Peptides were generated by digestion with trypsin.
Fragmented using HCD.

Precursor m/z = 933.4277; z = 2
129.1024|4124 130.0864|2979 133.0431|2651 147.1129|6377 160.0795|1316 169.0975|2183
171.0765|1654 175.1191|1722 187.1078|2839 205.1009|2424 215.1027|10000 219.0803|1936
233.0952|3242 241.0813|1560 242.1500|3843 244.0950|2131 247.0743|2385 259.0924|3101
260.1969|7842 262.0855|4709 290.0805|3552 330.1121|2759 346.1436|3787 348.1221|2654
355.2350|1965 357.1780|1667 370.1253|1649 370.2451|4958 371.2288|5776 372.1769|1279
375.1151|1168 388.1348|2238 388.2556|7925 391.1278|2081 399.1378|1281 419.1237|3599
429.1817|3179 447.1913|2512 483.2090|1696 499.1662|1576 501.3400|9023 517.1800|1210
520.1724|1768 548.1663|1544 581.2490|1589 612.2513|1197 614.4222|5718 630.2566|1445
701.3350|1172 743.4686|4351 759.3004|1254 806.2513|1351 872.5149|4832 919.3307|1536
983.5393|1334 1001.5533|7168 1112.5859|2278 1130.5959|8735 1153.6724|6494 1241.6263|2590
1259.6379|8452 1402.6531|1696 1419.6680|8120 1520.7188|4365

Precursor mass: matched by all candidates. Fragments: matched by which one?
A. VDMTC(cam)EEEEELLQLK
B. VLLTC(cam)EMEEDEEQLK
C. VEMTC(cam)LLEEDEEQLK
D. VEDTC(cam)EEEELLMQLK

Option A, VDMTC(cam)EEEEELLQLK.

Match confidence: 0.99
Ion assignments:
129.1024  y1-H2O
130.0864  y1-NH3
133.0431  C(cam) immonium
147.1129  y1
187.1078  a2
205.1009  int(MT-CO)
215.1027  b2
219.0803  int(DM-CO)
233.0952  int(MT)
241.0813  int(EE-H2O)
242.1500  int(LQ)
247.0743  int(DM)
259.0924  int(EE)
260.1969  y2
262.0855  int(TC(cam))
290.0805  int(C(cam)E)
330.1121  int(DMT-H2O)
346.1436  b3
348.1221  int(DMT)
355.2350  int(LLQ)
370.1253  int(EEE-H2O)
370.2451  y3-H2O
371.2288  y3-NH3
372.1769  int(EEL)
388.1348  int(EEE)
388.2556  y3
391.1278  int(TC(cam)E)
419.1237  int(C(cam)EE)
429.1817  b4-H2O
447.1913  b4
501.3400  y4
517.1800  int(EEEE)
520.1724  int(TC(cam)EE)
548.1663  int(C(cam)EEE)
614.4222  y5
701.3350  y11-H2O^2
743.4686  y6
872.5149  y7
983.5393  y8-H2O
1001.5533  y8
1112.5859  y9-H2O
1130.5959  y9
1241.6263  y10-H2O
1259.6379  y10
1402.6531  y11-NH3
1419.6680  y11
1520.7188  y12